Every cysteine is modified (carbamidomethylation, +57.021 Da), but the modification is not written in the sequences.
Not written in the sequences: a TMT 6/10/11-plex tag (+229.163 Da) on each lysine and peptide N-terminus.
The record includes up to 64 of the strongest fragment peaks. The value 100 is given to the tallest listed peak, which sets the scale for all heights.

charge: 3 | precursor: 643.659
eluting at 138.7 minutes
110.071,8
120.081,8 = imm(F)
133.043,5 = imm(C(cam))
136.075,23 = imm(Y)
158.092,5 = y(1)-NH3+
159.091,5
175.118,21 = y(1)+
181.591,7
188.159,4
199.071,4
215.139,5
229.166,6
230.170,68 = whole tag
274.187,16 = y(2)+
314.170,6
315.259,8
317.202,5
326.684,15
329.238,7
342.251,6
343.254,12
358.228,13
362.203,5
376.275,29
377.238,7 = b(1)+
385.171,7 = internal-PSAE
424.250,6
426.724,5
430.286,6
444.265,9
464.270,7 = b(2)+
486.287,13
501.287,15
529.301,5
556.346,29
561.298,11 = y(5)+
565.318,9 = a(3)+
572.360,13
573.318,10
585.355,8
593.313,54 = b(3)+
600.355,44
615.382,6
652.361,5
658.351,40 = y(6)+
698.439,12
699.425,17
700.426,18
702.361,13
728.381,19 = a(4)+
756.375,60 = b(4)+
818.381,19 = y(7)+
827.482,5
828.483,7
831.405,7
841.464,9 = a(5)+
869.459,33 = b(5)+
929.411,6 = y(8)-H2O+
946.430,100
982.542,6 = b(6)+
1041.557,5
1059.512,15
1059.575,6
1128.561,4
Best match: FSEYLLECPSAEVR [confident, 99%]
PTMs: only the fixed ones
Molecular formula: C83[13C]4H134N19[15N]O27S
Calculated mass: 1927.9553 Da
Matched intensity: 45%
Cleavages seen: 11 of 13
Protein's organism: Sus scrofa

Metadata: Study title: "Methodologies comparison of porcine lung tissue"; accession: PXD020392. Sample: Sus scrofa domesticus. Experimental condition: material: lung tissue; tmt mix: control and hydrogen sulfide inhalation lung samples; fraction: fraction 4. Digest: trypsin. MS instrument: Orbitrap Fusion Lumos | fragmentation: HCD.